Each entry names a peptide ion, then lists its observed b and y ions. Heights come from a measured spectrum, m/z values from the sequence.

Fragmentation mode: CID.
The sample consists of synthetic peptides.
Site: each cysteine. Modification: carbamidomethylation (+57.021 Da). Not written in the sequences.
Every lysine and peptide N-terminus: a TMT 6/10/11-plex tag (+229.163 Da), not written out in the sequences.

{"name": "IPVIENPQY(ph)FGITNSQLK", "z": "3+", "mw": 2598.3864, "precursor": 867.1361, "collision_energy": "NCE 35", "mz_values": [343.254, 376.276, 440.307, 460.274, 489.360, 516.816, 539.375, 545.327, 617.418, 618.861, 652.460, 704.450, 740.376, 781.502, 804.405, 818.493, 852.932, 895.545, 909.953, 919.541, 974.474, 992.598, 1031.016, 1032.625, 1089.646, 1120.656, 1129.077, 1236.715, 1363.686, 1479.745, 1510.754, 1567.776, 1680.860], "intensity_values": [0.19, 0.93, 0.03, 0.07, 0.64, 0.05, 0.12, 0.10, 0.33, 0.31, 0.16, 0.41, 0.09, 0.31, 0.28, 1.00, 0.71, 0.64, 0.07, 0.57, 0.14, 0.45, 0.14, 0.10, 0.24, 0.17, 0.05, 0.17, 0.24, 0.03, 0.10, 0.09, 0.09], "ion": ["b(1)", "y(1)", "b(2)", "y(6)^2", "y(2)", "y(7)^2", "b(3)", "y(8)^2", "y(3)", "y(9)^2", "b(4)", "y(4)", "y(10)^2", "b(5)", "y(11)^2", "y(5)", "y(12)^2", "b(6)", "y(13)^2", "y(6)", "y(14)^2", "b(7)", "y(15)^2", "y(7)", "y(8)", "b(8)", "y(17)^2", "y(9)", "b(9)", "y(10)", "b(10)", "b(11)", "b(12)"]}

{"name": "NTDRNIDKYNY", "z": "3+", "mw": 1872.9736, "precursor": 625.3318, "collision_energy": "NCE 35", "mz_values": [296.124, 344.213, 358.698, 415.720, 445.261, 459.187, 472.262, 529.775, 560.288, 657.854, 708.404, 715.367, 716.389, 765.891, 816.445, 830.432, 846.957, 931.472, 1044.556, 1058.543, 1158.599], "intensity_values": [0.01, 0.04, 0.08, 0.09, 0.03, 0.04, 0.09, 1.00, 0.41, 0.57, 0.01, 0.03, 0.01, 0.05, 0.48, 0.02, 0.01, 0.09, 0.02, 0.06, 0.04], "ion": ["y(2)", "b(1)", "b(4)^2", "b(5)^2", "b(2)", "y(3)", "b(6)^2", "b(7)^2", "b(3)", "y(8)^2", "b(8)^2", "y(9)^2", "b(4)", "y(10)^2", "y(4)", "b(5)", "b(10)^2", "y(5)", "y(6)", "b(7)", "y(7)"]}

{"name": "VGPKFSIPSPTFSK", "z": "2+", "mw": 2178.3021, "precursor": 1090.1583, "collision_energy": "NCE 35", "mz_values": [329.239, 376.276, 386.260, 463.308, 594.381, 610.376, 686.424, 711.424, 785.474, 808.477, 840.571, 849.006, 895.509, 897.532, 902.524, 926.043, 987.639, 992.561, 1074.671, 1105.646, 1187.755, 1192.677, 1284.808, 1339.746, 1371.840, 1569.940, 1697.004, 1717.009, 1794.057, 1804.041, 1851.078], "intensity_values": [0.02, 0.09, 0.02, 0.08, 0.02, 0.07, 0.02, 0.02, 0.02, 0.25, 0.10, 0.02, 0.06, 0.15, 0.02, 0.72, 0.15, 1.00, 0.16, 0.08, 0.56, 0.15, 0.01, 0.11, 0.13, 0.04, 0.02, 0.06, 0.05, 0.06, 0.15], "ion": ["b(1)", "y(1)", "b(2)", "y(2)", "b(7)^2", "y(3)", "b(9)^2", "y(4)", "b(11)^2", "y(5)", "b(4)", "y(11)^2", "y(6)", "y(12)^2", "b(13)^2", "y(13)^2", "b(5)", "y(7)", "b(6)", "y(8)", "b(7)", "y(9)", "b(8)", "y(10)", "b(9)", "b(11)", "y(11)", "b(12)", "y(12)", "b(13)", "y(13)"]}

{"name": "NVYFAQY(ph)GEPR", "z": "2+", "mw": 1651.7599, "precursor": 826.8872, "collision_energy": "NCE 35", "mz_values": [272.172, 344.213, 401.214, 415.166, 443.282, 458.236, 605.750, 606.345, 701.265, 753.413, 900.361, 952.509, 1047.430, 1195.539, 1210.493, 1252.560, 1309.561, 1381.603, 1478.656], "intensity_values": [0.56, 0.35, 0.02, 0.19, 0.42, 0.06, 0.03, 0.47, 0.11, 0.54, 0.36, 0.19, 0.44, 0.12, 0.58, 0.06, 0.21, 1.00, 0.05], "ion": ["y(2)", "b(1)", "y(3)", "y(6)^2", "b(2)", "y(4)", "y(9)^2", "b(3)", "y(5)", "b(4)", "y(7)", "b(6)", "y(8)", "b(7)", "y(9)", "b(8)", "y(10)", "b(9)", "b(10)"]}

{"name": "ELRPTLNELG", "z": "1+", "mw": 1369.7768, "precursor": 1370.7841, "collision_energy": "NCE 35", "mz_values": [472.297, 628.398, 725.451, 743.393, 899.495, 939.582, 1012.579, 1053.625, 1182.668, 1295.752], "intensity_values": [0.02, 0.06, 0.01, 0.04, 0.02, 0.02, 1.00, 0.07, 0.27, 0.08], "ion": ["b(2)", "b(3)", "b(4)", "y(7)", "y(8)", "b(6)", "y(9)", "b(7)", "b(8)", "b(9)"]}

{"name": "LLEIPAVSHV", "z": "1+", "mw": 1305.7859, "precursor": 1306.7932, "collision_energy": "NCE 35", "mz_values": [456.338, 585.381, 609.336, 698.465, 722.420, 795.518, 851.462, 866.555, 964.546, 965.623, 1052.655, 1189.714], "intensity_values": [0.09, 0.70, 0.23, 1.00, 0.07, 0.06, 0.04, 0.34, 0.11, 0.78, 0.33, 0.36], "ion": ["b(2)", "b(3)", "y(6)", "b(4)", "y(7)", "b(5)", "y(8)", "b(6)", "y(9)", "b(7)", "b(8)", "b(9)"]}